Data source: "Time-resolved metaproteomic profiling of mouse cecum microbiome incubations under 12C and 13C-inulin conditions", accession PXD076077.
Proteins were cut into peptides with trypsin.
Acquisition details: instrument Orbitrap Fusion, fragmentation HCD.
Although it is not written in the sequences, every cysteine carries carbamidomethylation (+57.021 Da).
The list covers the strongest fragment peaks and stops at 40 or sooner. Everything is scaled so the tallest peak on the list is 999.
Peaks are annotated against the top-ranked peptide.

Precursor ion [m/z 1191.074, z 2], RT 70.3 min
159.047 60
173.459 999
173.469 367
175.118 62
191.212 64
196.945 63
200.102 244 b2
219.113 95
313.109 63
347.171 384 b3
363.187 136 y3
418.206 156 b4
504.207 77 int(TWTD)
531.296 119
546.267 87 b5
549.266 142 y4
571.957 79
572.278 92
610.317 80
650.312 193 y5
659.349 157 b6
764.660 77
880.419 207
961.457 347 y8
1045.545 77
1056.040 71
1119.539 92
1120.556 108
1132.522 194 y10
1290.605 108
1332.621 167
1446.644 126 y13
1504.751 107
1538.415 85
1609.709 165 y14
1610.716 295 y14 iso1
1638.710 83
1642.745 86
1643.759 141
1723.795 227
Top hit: AQFAQILYNAEGNPDVTWTDK, probability 0.99
PTMs: none; Formula: C107H157N27O35; Share of listed intensity explained: 42%; Cleavages seen: 12 of 20; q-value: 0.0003; Precursor neutral mass: 2380.133 Da